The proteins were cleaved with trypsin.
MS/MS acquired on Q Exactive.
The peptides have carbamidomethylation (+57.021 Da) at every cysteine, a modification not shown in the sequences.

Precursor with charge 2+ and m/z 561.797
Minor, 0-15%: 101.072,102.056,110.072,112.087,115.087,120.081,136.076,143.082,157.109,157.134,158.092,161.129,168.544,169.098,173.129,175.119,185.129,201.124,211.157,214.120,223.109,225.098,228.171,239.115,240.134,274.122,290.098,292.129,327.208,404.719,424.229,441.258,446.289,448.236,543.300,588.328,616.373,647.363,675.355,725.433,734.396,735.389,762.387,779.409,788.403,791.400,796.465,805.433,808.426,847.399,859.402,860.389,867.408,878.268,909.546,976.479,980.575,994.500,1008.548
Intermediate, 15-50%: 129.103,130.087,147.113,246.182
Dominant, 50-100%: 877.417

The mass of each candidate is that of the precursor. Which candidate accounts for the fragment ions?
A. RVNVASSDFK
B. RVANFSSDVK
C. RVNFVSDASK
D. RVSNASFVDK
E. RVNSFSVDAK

B, namely RVANFSSDVK. The matched b and y ions number 3 for A, 11 for B, 3 for C, 4 for D and 3 for E.

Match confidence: 99%
Explained peaks:
imm. R-NH3 112.09
imm. F 120.08
y1-H2O 129.10
y1-NH3 130.09
y1 147.11
y2-H2O 228.17
y2 246.18
SSD internal 290.10
b3 327.21
b4-NH3 424.23
b4 441.26
y4 448.24
b5 588.33
a6 647.36
b6 675.36
a7 734.40
b7 762.39
b8-H2O 859.40
b8-NH3 860.39
y8 867.41
b8 877.42
b9 976.48